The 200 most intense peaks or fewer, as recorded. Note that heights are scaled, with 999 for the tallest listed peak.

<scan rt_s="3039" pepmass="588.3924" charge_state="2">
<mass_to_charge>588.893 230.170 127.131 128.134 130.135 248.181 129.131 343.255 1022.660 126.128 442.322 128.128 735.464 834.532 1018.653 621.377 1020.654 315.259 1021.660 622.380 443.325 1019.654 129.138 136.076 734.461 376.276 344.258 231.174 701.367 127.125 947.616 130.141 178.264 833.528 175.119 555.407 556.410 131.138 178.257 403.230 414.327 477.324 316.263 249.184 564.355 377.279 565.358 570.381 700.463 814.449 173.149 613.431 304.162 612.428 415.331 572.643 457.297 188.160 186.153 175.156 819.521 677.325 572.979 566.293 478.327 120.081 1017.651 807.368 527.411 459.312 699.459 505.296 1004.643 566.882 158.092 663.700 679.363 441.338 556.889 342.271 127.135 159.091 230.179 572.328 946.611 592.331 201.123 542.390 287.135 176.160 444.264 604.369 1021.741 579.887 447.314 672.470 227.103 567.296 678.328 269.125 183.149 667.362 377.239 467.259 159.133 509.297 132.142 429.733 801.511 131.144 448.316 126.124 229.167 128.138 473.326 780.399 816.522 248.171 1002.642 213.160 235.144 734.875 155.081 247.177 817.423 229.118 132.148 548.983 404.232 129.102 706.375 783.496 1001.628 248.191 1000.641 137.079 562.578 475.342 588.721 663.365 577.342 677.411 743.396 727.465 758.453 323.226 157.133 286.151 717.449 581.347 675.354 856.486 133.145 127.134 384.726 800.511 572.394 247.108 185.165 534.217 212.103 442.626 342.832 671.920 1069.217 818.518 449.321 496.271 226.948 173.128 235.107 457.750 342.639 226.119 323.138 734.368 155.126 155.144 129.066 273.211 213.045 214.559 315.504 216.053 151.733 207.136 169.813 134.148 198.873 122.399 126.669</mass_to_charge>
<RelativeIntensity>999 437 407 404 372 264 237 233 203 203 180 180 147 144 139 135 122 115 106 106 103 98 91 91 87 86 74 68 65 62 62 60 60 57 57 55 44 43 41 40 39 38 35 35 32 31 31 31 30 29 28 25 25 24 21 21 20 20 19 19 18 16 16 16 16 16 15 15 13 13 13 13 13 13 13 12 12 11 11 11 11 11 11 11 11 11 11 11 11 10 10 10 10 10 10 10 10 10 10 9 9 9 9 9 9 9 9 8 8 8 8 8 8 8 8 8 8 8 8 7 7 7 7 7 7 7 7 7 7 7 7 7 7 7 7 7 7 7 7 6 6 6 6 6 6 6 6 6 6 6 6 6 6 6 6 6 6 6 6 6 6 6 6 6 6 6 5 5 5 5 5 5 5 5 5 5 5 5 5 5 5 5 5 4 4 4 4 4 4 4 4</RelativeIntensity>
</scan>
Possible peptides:
#1 (+229.16)-LVIGSTK(+229.16) (secure)
Mods: a TMT 6/10/11-plex tag on the N-terminus and a TMT 6/10/11-plex tag on K7 | Mass error: +1.0 ppm | Intensity explained: 51% | Bond coverage: 6 of 6 | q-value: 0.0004 | Order taken from the database: none
Fragment ions: y1 at 376.276 | y2 at 477.324 | y3 at 564.355 | y4 at 621.377 | y5 at 734.461 | y6 at 833.528 | b1 at 343.255 | b2 at 442.322 | b3 at 555.407 | b4 at 612.428 | b5 at 699.459 | b6 at 800.511 | y2-H2O at 459.312 | a1 at 315.259 | a2 at 414.327 | a3 at 527.411 | intact tag at 230.170 | reporter at 126.124 | reporter at 126.128 | reporter at 127.125 | reporter at 127.131 | reporter at 127.134 | reporter at 127.135 | reporter at 128.128 | reporter at 128.134 | reporter at 128.138 | reporter at 129.131 | reporter at 129.138 | reporter at 130.135 | reporter at 130.141 | reporter at 131.138 | reporter at 131.144 | reporter M+1 at 132.142 | intact tag M+1 at 231.174 | a1 M+1 at 316.263 | b1 M+1 at 344.258 | y1 M+1 at 377.279 | a2 M+1 at 415.331 | b2 M+1 at 443.325 | y2 M+1 at 478.327 | y4 M+1 at 622.380

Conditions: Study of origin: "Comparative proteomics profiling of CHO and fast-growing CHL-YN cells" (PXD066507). The sample material stems from Cricetulus griseus. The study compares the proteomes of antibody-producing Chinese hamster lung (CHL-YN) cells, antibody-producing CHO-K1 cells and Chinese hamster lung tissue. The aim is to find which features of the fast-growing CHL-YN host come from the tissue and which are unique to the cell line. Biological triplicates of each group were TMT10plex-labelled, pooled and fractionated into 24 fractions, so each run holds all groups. Sample conditions: tmt channels: CHO-K1-IgG cells, CHL-YN-IgG cells, lung tissue (triplicates); fraction: 23. Proteins were cut into peptides with trypsin. Spectra were acquired by HCD fragmentation; the instrument was Orbitrap Fusion Lumos.